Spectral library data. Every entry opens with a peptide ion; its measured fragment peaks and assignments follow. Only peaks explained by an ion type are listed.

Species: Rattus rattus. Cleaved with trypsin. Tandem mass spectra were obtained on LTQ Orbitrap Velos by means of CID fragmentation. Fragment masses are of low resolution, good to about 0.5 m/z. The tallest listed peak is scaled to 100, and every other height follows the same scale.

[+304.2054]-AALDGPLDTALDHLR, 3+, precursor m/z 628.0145
    288.32 10 "y2"
    376.36 31 "b1"
    413.50 13 "y7++"
    425.35 39 "y3"
    426.38 11 "y3 13C"
    447.38 50 "b2"
    448.42 10 "b2 13C"
    470.92 11 "y8++"
    540.35 56 "y4"
    541.32 14 "y4 13C"
    560.43 40 "b3"
    561.49 13 "b3 13C"
    570.97 19 "b9-H2O++"
    579.96 30 "b9++"
    595.59 25 "y11-H2O++"
    604.46 30 "y11++"
    653.45 78 "y5"
    654.48 23 "y5 13C"
    675.49 80 "b4"
    676.46 25 "b4 13C"
    724.51 47 "y6"
    725.51 20 "y6 13C"
    732.53 100 "b5"
    733.49 27 "b5 13C"
    825.55 45 "y7"
    826.57 20 "y7 13C"
    922.58 14 "y8-H2O"
    940.56 54 "y8"
    941.59 24 "y8 13C"
    1057.65 13 "b8"
Estimated confidence: confident

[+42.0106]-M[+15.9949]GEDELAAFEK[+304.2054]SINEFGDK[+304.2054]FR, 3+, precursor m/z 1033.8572
    376.40 22 "b3"
    377.93 100 "y3++"
    620.25 33 "b5"
    733.40 23 "b6"
    754.59 60 "y3"
    755.67 24 "y3 13C"
    804.48 19 "b7"
    926.71 31 "y5"
    975.35 37 "y11++"
    1073.76 36 "y6"
    1074.82 28 "y6 13C"
    1113.32 32 "y13++"
    1148.92 55 "y14++"
    1184.45 95 "y15++"
    1202.85 23 "y7"
    1316.86 57 "y8"
    1317.83 35 "y8 13C"
    1363.10 36 "y18++"
    1516.98 21 "y10"
Estimated confidence: confident

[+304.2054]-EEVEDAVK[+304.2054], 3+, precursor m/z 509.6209
    275.77 6 "y2++"
    396.37 4 "b4++"
    433.39 2 "y1-H2O"
    451.35 100 "y1"
    452.36 12 "y1 13C"
    453.81 26 "b5++"
    538.80 36 "b7++"
    550.39 30 "y2"
    551.37 5 "y2 13C"
    563.30 5 "b2"
    621.39 4 "y3"
    644.39 2 "b3-H2O"
    662.41 18 "b3"
    663.42 3 "b3 13C"
    736.53 4 "y4"
    773.47 2 "b4-H2O"
    791.50 4 "b4"
    906.44 18 "b5"
    907.46 4 "b5 13C"
    977.52 31 "b6"
    978.52 9 "b6 13C"
Estimated confidence: confident